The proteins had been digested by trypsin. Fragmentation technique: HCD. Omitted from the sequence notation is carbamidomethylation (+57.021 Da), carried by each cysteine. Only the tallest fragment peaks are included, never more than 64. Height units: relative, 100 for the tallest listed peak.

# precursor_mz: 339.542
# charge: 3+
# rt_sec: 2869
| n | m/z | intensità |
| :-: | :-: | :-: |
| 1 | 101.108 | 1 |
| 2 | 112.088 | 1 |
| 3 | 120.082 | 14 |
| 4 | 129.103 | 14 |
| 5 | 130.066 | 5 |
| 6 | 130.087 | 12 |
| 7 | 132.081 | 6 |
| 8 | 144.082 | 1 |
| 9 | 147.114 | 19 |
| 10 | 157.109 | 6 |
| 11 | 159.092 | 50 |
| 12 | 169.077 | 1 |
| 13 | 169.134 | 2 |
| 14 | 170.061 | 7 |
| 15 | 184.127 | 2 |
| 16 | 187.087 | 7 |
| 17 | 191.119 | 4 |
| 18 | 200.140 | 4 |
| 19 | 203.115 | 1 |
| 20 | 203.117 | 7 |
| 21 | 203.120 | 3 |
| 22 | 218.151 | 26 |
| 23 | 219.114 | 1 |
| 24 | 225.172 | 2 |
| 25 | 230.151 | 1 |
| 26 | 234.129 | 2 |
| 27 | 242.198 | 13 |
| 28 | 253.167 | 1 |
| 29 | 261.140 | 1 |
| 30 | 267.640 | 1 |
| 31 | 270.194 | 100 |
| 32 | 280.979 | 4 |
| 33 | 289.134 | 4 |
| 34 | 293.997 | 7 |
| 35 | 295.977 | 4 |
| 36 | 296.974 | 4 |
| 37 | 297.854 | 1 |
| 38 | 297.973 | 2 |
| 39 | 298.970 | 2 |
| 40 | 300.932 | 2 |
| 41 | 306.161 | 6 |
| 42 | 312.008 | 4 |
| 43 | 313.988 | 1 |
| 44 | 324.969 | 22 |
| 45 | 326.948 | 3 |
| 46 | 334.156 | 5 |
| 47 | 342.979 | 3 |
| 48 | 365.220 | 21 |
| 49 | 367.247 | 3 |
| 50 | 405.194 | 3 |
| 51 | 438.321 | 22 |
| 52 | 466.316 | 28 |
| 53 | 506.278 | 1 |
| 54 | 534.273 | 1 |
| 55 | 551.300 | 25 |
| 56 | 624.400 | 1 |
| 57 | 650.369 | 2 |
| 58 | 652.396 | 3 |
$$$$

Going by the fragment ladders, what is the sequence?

Since the precursor at m/z 339.542 has charge 3+, its neutral mass is 1015.604 Da.

y-ion series, C-terminus onward, starting at 19.018 (water plus a proton):
y1 147.114: +128.096 = K
y2 218.151: +71.037 = A
y3 365.220: +147.069 = F
y4 551.300: +186.080 = W
y5 650.369: +99.069 = V
Gap between the last y ion and the whole peptide (MH+): 366.24 = a gap (residues unknown)

Starting from a proton (1.007), the b series reads from the N-terminus:
b2 270.194: +269.187 = possibly L/I + R (order not shown)
b3 367.247: +97.053 = P
b4 466.316: +99.069 = V
b5 652.396: +186.080 = W
Between the last b ion and the whole peptide (MH+ - H2O): 346.20 = a gap (residues unknown)

So far the sequence reads [269.187 Da]PVWFAK, with masses in place of the unread parts.

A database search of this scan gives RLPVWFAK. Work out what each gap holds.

RL weighs 269.185, for the gap of 269.187.
Whole peptide: calculated 1015.597 Da, measured 1015.604.

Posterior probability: 0.99
Annotated peaks: 101.11 immonium K, 112.09 immonium R-NH3, 120.08 immonium F, 129.10 y1-H2O, 130.09 y1-NH3, 147.11 y1, 159.09 immonium W, 184.13 b3(2+), 191.12 int FA-CO, 200.14 y2-H2O, 218.15 y2, 219.11 int FA, 242.20 a2, 253.17 b2-NH3, 267.64 y4-NH3(2+), 270.19 b2, 306.16 int WF-CO, 334.16 int WF, 365.22 y3, 367.25 b3, 405.19 int WFA, 438.32 a4, 466.32 b4, 534.27 y4-NH3, 551.30 y4, 624.40 a5, 650.37 y5, 652.40 b5